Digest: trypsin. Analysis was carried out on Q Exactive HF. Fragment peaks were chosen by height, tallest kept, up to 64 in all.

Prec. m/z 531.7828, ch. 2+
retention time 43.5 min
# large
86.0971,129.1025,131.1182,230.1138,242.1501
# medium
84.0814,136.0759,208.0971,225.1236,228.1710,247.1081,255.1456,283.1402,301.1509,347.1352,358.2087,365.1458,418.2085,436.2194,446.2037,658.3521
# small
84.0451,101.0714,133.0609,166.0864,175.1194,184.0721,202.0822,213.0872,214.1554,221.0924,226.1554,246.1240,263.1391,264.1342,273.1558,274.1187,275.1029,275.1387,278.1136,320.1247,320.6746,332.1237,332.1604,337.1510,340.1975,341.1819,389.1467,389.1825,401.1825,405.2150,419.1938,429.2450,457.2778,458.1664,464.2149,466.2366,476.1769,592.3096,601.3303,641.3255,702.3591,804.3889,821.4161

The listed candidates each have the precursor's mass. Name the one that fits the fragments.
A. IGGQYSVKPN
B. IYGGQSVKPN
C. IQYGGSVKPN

Option C: IQYGGSVKPN. Count the b and y ions that match: 4 for A, 4 for B and 9 for C.

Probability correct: 0.99
Ion assignments:
y1: 133.0609
y2: 230.1138
y3: 358.2087
y4: 457.2778
y6: 601.3303
y7: 658.3521
y8: 821.4161
b2: 242.1501
b3: 405.2150
y2-NH3: 213.0872
y3-H2O: 340.1975
y3-NH3: 341.1819
y7-NH3: 641.3255
y7-H2O^2+: 320.6746
y8-NH3: 804.3889
y9-H2O^2+: 466.2366
b2-NH3: 225.1236
a2: 214.1554
internal GGS-H2O: 184.0721
internal GGS: 202.0822
internal YG: 221.0924
internal KP: 226.1554
internal VK: 228.1710
internal YGG: 278.1136
internal GGSV: 301.1509
internal YGGS: 365.1458
Imm-Q-NH3: 84.0451
Imm-K-NH3: 84.0814
Imm-L/I: 86.0971
Imm-Q: 101.0714
Imm-Y: 136.0759